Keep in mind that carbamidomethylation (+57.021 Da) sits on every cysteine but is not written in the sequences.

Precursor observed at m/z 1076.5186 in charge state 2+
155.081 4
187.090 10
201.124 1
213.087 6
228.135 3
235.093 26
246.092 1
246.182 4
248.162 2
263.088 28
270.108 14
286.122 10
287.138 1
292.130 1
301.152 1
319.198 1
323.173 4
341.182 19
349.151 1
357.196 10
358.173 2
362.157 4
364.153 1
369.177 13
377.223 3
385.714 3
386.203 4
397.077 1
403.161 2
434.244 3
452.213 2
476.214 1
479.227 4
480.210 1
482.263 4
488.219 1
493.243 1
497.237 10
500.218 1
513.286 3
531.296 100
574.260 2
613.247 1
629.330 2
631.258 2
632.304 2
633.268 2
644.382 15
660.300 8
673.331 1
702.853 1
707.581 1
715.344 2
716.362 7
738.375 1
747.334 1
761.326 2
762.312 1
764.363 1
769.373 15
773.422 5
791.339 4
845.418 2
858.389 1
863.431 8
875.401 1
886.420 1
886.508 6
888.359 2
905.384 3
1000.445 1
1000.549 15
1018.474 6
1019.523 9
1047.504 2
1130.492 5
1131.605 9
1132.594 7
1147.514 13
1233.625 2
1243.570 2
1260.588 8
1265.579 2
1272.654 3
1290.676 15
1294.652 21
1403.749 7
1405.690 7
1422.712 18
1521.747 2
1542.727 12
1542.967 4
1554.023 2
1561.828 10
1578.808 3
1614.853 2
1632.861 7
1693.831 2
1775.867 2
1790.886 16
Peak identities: 246.182 is y2 +VK; 377.223 is y3 +M; 434.244 is y4 +G; 531.296 is y5 +P; 644.382 is y6 +I; 773.422 is y7 +E; 886.508 is y8 +L; 1000.549 is y9 +N; 1294.652 is y11 +YM; 1422.712 is y12 +Q; 1578.808 is y14 +GV; 1693.831 is y15 +D; 1790.886 is y16 +P; 263.088 is b2 +MM; 362.157 is b3 +V; 631.258 is b6 +PDG; 858.389 is b8 +VQ; 1405.690 is y12-NH3; 702.853 is y12-H2O 2+; 613.247 is b6-H2O; 235.093 is a2; 155.081 is int PG; 213.087 is int PD; 228.135 is int VQ; 246.092 is int MN; 270.108 is int PDG; 286.122 is int PGM; 292.130 is int QY; 369.177 is int VPDG; 488.219 is int MNLE; 497.237 is int PDGVQ; 660.300 is int PDGVQY
Interpretation: MMVPDGVQYMNLEIPGMVK
Conf.: almost certain
Chemical formula: C94H154N22O27S4
Error: -0.5 ppm
Share of listed intensity explained: 56%
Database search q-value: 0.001
Termini: one end was not made by the enzyme

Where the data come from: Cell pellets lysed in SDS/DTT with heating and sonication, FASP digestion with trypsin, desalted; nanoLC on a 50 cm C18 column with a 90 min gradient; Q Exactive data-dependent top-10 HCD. Recorded for this sample: organism: Treponema phagedenis; material: cell pellet. The digesting enzyme was trypsin. Spectra from Q Exactive.